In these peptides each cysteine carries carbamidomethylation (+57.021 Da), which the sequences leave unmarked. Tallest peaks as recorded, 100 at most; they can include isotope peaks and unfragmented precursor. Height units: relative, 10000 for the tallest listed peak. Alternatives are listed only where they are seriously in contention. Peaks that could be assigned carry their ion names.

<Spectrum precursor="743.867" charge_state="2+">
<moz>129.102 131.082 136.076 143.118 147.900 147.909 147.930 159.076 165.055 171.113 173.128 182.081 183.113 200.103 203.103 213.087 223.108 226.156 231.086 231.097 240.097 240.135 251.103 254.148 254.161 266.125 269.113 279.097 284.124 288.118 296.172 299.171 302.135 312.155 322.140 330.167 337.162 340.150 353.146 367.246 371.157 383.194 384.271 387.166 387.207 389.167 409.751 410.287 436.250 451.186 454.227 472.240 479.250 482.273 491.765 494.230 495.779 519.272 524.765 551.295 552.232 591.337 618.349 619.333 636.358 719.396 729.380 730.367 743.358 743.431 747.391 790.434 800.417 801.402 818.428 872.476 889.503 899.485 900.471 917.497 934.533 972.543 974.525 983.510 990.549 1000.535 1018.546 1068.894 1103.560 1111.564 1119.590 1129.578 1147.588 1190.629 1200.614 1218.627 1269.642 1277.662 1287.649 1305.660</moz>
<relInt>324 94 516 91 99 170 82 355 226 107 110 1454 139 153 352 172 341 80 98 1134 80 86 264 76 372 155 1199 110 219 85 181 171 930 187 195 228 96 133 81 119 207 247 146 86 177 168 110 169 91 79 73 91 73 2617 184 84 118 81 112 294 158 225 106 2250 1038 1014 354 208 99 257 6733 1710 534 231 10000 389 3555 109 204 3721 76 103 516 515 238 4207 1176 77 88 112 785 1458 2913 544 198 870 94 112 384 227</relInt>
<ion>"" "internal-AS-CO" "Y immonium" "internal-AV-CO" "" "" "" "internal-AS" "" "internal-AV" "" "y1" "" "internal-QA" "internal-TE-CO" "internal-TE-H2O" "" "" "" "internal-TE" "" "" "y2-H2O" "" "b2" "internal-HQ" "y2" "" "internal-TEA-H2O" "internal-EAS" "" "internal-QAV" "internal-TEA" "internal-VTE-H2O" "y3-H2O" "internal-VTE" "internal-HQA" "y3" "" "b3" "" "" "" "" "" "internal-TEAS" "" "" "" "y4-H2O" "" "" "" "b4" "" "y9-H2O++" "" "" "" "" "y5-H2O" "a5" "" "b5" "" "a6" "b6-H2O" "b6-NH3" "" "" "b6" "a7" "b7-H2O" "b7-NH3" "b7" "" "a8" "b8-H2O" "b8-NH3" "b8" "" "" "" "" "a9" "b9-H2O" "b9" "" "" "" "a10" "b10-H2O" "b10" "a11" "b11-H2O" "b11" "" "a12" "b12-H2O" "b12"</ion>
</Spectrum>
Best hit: PRIDHQAVTEASY [95%]
Modifications: none; Chemical formula: C64H99N19O22; Calculated monoisotopic mass: 1485.7212 Da; Matched intensity: 87%; Bonds covered: 11 of 12; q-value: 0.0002; Source protein: Small ribosomal subunit protein uS2 (rps-0, P46769); Residues: 127-139; Neutral mass: 1485.719 Da; Peptide ends: one end was not made by the enzyme

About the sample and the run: The specimen is from Caenorhabditis elegans. Recorded for this sample: strain: syp-4::ha(ie29); gfp::cosa-1(meIs8); genotype: HA-tagged SYP-4, GFP-tagged COSA-1; material: meiotic nuclei from germline; time: young adult (48 hours after L1); medium: peptone-enriched nematode growth medium with E. coli OP50; treatment: bait: anti-HA antibody (SYP-4::HA); extract: anti-HA immunoprecipitation, in-gel digestion. The proteins underwent chymotrypsin digestion.